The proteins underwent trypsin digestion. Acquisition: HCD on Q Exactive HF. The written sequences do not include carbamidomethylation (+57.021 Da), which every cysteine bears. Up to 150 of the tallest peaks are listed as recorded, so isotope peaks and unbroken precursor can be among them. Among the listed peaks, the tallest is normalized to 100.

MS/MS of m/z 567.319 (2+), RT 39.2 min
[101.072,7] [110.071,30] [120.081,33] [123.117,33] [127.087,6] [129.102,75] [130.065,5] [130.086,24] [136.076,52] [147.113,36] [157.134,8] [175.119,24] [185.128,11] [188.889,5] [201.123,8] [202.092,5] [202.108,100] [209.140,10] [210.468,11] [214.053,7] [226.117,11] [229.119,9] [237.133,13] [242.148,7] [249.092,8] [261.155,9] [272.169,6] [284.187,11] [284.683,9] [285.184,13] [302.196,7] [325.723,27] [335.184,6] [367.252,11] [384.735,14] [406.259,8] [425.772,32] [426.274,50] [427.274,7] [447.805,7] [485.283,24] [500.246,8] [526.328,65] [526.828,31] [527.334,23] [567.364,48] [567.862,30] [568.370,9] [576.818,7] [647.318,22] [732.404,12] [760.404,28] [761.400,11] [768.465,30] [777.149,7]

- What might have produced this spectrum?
  LRDDFILNK [very high]

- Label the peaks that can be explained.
  120.08 F immonium, 129.10 y1-H2O, 130.09 y1-NH3, 147.11 y1, 261.16 y2, 500.25 b4, 647.32 b5, 732.40 a6, 760.40 b6

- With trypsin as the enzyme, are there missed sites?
  1; cleavage was missed after R2.

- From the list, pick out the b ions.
  b4, b5 and b6.

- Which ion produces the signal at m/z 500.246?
  Assignment for m/z 500.246: b4, i.e. the first 4 residues (LRDD), charge 1+.